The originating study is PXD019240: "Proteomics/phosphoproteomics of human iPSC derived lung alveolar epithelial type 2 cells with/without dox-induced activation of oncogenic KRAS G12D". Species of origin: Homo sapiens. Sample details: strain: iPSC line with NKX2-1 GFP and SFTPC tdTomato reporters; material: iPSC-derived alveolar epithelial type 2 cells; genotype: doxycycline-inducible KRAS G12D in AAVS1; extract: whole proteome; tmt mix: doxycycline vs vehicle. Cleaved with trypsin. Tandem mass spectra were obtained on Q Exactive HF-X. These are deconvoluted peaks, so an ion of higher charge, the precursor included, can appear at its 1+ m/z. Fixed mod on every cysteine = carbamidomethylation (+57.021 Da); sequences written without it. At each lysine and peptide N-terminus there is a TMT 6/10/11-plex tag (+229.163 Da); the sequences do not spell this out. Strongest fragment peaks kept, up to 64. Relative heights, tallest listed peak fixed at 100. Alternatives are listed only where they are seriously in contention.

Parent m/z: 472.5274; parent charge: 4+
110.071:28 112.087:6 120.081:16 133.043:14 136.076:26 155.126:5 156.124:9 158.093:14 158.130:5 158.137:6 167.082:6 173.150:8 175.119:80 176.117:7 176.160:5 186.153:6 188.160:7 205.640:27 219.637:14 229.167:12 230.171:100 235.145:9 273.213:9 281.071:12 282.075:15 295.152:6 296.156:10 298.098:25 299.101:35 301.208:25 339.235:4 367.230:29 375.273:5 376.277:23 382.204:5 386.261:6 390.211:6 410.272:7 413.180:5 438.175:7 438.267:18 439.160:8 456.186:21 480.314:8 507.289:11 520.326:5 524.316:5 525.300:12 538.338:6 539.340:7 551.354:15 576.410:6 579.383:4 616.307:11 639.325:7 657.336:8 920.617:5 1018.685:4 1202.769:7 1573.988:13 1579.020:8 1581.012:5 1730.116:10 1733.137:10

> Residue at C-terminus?
Lysine, symbol K.

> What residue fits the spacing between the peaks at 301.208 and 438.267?
It works out to 137.059, which fits histidine (H) (residue mass 137.059).

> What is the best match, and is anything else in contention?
{"AHSCPSVWKK": "almost certain, 99%"}

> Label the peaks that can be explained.
110.07 -> H immonium, 133.04 -> C(cam) immonium, 219.64 -> b2++, 230.17 -> cleaved tag, 273.21 -> a1+, 301.21 -> b1+, 376.28 -> y1+, 410.27 -> a2+, 438.27 -> b2+, 507.29 -> b3-H2O+, 525.30 -> b3+, 1018.69 -> y4+, 1202.77 -> y6+

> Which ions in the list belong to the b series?
b1, b2 and b3.

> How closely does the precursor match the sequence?
The error is 0.0 ppm relative to the theoretical m/z of 472.5274.

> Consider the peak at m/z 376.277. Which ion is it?
m/z 376.277 is identified as y1+, representing the last residue (K), charge 1+.

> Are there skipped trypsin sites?
Count: 1. Location: after K9.